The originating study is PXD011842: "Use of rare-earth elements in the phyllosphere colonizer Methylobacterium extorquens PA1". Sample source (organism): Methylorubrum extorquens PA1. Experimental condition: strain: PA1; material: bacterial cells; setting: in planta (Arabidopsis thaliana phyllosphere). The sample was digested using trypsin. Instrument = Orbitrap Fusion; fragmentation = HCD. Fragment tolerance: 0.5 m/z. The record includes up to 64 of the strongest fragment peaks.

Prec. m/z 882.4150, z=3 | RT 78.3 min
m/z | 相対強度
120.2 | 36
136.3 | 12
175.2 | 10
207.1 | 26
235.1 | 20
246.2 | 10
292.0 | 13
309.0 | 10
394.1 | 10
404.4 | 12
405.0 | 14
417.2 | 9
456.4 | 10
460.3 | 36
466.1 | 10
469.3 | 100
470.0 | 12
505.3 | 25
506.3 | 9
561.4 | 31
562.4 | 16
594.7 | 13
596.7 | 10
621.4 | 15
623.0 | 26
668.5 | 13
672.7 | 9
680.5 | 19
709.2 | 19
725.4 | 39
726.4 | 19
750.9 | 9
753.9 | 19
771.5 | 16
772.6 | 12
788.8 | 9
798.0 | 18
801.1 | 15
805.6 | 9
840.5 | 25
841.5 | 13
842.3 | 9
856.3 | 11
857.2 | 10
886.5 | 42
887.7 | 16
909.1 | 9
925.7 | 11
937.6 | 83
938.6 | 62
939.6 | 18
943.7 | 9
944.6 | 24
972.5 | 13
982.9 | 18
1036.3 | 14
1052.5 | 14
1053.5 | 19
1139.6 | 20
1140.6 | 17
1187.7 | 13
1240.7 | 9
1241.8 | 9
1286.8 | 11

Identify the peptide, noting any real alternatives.
AYGLRPIDGPFGDFSDPDGYTSAAR - 99%

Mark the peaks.
m/z 469.3: y9^2
m/z 937.6: y9
m/z 938.6: y9 isotope
m/z 886.5: b8
m/z 725.4: y7
m/z 120.2: immonium F
m/z 561.4: b5
m/z 207.1: a2
m/z 623.0: b12^2
m/z 505.3: y5
m/z 840.5: y8
m/z 235.1: b2
m/z 1139.6: y11
m/z 753.9: b14^2
m/z 680.5: b13^2
m/z 726.4: y7 isotope
m/z 1140.6: y11 isotope
m/z 771.5: b7
m/z 1052.5: y10
m/z 594.7: b11^2
m/z 668.5: y6
m/z 841.5: y8 isotope
m/z 1187.7: b11
m/z 292.0: b3
m/z 136.3: immonium Y
m/z 404.4: y4
m/z 1286.8: y12
m/z 246.2: y2
m/z 175.2: y1
m/z 943.7: b9
m/z 506.3: y5 isotope